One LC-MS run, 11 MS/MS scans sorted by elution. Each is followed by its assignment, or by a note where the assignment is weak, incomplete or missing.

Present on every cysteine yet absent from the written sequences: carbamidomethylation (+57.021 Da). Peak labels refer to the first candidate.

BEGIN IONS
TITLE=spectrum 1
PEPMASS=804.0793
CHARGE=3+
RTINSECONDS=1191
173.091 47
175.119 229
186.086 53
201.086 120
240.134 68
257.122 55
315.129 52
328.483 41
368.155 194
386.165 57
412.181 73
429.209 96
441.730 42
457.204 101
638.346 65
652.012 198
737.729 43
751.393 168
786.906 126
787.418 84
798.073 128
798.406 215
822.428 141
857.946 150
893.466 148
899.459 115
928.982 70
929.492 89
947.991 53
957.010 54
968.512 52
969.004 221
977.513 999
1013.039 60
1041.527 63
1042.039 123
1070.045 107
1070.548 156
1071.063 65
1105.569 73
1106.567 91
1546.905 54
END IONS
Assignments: y20^2 977.513, y1 175.119, y20-NH3^2 969.004, p-NH3^3 798.406, b5-H2O 368.155, y14^2 751.393, y17^2 857.946, y18^2 893.466, y16^2 822.428, p-H2O^3 798.073, y15^2 786.906, b2 201.086, b6 457.204, a6 429.209, y24^2 1105.569, y19^2 928.982, int APA 240.134, y22^2 1041.527, y21^2 1013.039, b5 386.165, int AAGG 257.122, int AGG 186.086, y20-H2O^2 968.512, a2 173.091
Assignment: EAAGGAPAAAAAAAPE[Methyl]PAREEPAPPR
ID confidence: doubtful, 10%
Runners-up: EAAGGAPAAAAAAAPEPARE[Methyl]EPAPPR - doubtful, 10%; EAAGGAPAAAAAAAPEPAREE[Methyl]PAPPR - doubtful, 10%; EAAGGAPAAAAAAAPEPAR[Methyl]EEPAPPR - doubtful, 5%
The fragments leave the site open.

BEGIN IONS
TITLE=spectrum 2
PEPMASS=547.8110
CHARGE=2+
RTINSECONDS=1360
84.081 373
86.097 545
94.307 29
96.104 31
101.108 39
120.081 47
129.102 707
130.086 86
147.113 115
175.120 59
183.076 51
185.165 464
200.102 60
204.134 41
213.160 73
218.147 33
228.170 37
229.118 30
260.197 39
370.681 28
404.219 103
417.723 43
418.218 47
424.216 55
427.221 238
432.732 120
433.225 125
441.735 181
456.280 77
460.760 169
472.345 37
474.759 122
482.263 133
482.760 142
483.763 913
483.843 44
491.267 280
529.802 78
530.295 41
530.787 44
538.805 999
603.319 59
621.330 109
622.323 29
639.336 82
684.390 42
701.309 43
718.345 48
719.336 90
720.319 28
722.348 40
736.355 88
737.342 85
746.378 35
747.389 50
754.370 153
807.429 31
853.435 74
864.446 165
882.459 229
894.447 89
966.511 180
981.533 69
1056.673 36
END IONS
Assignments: p-H2O^2 538.805, y1-H2O 129.102, imm. L/I 86.097, a2 185.165, imm. K-NH3 84.081, y8^2 491.267, y7 882.459, y7^2 441.735, y7-H2O 864.446, y6 754.370, y8-NH3^2 482.760, y8-H2O^2 482.263, y7-NH3^2 433.225, b8^2 474.759, y7-H2O^2 432.732, y1 147.113, y5-H2O 621.330, y6-H2O 736.355, y1-NH3 130.086, y6-NH3 737.342, y5 639.336, b4 456.280, b2 213.160, y8 981.533, b7^2 418.218, b6 722.348, y2 260.197, imm. K 101.108, y4 472.345, y4-NH3^2 228.170, y5-NH3 622.323
Assignment: IVKDEVILK, carrying a calcium ion in place of two protons (+37.947 Da) at an undetermined site
ID confidence: fairly confident, 90%

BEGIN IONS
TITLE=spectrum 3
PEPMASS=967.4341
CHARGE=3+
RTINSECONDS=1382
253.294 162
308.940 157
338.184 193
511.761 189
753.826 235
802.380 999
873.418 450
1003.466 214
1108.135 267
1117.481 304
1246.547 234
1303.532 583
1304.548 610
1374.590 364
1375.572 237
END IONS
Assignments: y6 802.380, y11 1303.532, y7 873.418, y12 1374.590, y9 1117.481, y10 1246.547, b3 338.184
Assignment: TVHQTKAEGDAQEEAGEDEAPEWSQR isolated at M+2
ID confidence: fairly confident, 90%

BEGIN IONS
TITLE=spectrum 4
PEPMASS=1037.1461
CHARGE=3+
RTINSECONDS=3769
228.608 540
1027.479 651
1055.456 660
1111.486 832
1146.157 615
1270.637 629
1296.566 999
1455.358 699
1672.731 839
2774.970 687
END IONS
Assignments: y11 1296.566, y15 1672.731, y8 1111.486, b10 1055.456
Assignment: GEDKPSNEPTPGLLGTM[Oxidation]AGGAADCQYWLR isolated at M+2
ID confidence: tentative, 55%

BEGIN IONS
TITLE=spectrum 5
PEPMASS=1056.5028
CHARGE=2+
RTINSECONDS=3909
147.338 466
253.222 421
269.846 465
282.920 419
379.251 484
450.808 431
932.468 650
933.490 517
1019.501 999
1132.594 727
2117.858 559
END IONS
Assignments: y11 1019.501, y12 1132.594, y10 932.468
Assignment: TFDPDTDSVLSPGALTSGSSR isolated at M+2
ID confidence: tentative, 60%

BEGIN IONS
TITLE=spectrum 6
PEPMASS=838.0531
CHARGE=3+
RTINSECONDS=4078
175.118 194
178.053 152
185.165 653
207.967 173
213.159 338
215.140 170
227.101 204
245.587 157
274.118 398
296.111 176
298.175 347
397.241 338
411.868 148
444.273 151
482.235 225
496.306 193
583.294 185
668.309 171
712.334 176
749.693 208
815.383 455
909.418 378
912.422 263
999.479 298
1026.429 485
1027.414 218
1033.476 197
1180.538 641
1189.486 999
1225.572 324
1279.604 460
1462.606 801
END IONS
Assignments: b8 815.383, y10 1225.572, y8 999.479, b9 912.422, y1 175.118, y4 583.294, y5 712.334, y11-H2O^2 668.309
Assignment: LYGGGHMVPMDQPESSLEFFNR isolated at M+1
ID confidence: fairly confident, 90%

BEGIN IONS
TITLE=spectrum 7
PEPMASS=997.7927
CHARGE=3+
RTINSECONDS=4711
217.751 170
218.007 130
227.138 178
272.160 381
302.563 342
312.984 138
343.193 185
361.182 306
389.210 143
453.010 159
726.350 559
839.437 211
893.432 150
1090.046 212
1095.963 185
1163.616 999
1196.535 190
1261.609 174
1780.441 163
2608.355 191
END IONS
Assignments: y10 1163.616, y6 726.350, b3 272.160, y3 361.182, y7 839.437, b4 343.193, y11-NH3 1261.609, y16^2 893.432
Assignment: SALAQEEAEEFSGEFSDPINIHLDGER isolated at M+1
ID confidence: fairly confident, 90%

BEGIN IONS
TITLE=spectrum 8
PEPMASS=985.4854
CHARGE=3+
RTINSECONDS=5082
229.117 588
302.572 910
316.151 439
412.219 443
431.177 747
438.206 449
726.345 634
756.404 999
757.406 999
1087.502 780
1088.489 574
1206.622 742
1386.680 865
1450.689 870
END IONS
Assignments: y12 1450.689, b4 431.177, y10 1206.622, b2 229.117, int PSGGL 412.219, b3 316.151
Assignment: DLSDIAPSGGLFTQTPM[Oxidation]ANSELFEQIR isolated at M+1
ID confidence: tentative, 55%

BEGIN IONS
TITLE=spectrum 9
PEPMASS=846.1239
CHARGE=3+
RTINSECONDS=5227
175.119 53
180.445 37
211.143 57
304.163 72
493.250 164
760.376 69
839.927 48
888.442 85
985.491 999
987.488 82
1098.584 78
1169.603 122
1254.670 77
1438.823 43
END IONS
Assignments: y8 985.491, y8^2 493.250, y10 1169.603, y7 888.442, y9 1098.584, b12 1254.670, y2 304.163, y6 760.376, int IP 211.143, y1 175.119
Assignment: ASPEDIEKLASLLAIPQN[Deamidated]VLEER
ID confidence: leaning, 70%
Runners-up: ASPEDIEKLASLLAIPQ[Deamidated]NVLEER - doubtful, 10%
The fragments leave the site open.

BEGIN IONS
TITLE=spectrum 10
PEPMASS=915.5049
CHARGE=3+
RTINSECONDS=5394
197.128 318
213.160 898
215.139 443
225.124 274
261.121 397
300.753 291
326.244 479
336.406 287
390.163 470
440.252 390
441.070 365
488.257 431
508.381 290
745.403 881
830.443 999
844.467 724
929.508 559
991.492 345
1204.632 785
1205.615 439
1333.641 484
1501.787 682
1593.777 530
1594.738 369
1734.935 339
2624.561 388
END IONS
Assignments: b2 213.160, y6 745.403, y10 1204.632, y7 844.467, y13 1593.777, y11 1333.641, b3 326.244, int PYE 390.163
Assignment: VLIILEELNLPYESSWVELENLK isolated at M+1
ID confidence: fairly confident, 90%

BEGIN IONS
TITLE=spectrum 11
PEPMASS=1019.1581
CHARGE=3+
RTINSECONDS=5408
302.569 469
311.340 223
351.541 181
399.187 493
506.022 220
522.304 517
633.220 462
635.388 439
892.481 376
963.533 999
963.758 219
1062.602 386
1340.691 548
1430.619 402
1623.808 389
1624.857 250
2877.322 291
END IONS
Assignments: y8 963.533, y11 1340.691, y4 522.304, int PSVD 399.187, int PTM[Oxidation]DGD 633.220, y5 635.388, b13 1430.619, y14 1623.808, y9 1062.602, y7 892.481
Assignment: VDLLEDPTM[Oxidation]DGDIPSVDYVAEQLSFLR isolated at M+2
ID confidence: fairly confident, 85%

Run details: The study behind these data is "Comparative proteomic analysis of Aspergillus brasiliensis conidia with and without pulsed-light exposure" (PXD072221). Species: Aspergillus brasiliensis CBS 101740. Shotgun proteomics compared Aspergillus brasiliensis conidia exposed to a high-fluence pulsed-light treatment (xenon lamp) with untreated conidia, to assess molecular alterations such as oxidative damage. Four biological replicates per condition, label-free. Sample details: strain: CBS 101740; material: conidia; treatment: pulsed light; dose: 1.24 J/cm2. The proteins underwent trypsin digestion. Run on Q Exactive HF.